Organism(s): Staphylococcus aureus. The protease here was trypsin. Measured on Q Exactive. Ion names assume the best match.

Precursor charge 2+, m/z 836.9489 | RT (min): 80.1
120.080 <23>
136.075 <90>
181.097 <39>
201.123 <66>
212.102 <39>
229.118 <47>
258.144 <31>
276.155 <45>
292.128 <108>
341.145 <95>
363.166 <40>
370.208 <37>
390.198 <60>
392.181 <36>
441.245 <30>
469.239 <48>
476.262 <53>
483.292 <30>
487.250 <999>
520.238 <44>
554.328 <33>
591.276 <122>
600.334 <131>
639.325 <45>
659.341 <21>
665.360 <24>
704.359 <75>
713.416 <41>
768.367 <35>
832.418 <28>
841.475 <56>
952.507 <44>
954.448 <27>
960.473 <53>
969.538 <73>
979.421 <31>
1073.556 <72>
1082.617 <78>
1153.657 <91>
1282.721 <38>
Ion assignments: 487.250 (y4), 600.334 (y5), 591.276 (b5), 292.128 (YQ internal), 341.145 (PNE internal), 1153.657 (y10), 136.075 (Imm-Y), 1082.617 (y9), 704.359 (b6), 969.538 (y8), 1073.556 (b9), 201.123 (a2), 390.198 (y3), 841.475 (y7), 476.262 (y8-H2O 2+), 960.473 (b8), 469.239 (y4-H2O), 229.118 (b2), 276.155 (y2), 952.507 (y8-NH3), 520.238 (b4), 713.416 (y6), 363.166 (YQA internal), 212.102 (PN internal), 370.208 (LQQ internal), 392.181 (b3), 258.144 (y2-H2O), 441.245 (QALQ internal), 483.292 (LQQL internal), 832.418 (b7)
Putative peptide: DIYQALQQLIPNEK 0.99
Modifications: none; Error: +0.0 ppm; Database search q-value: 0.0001; Measured neutral mass: 1671.883 Da; Residues the ladder does not order: D1-I2, E13-K14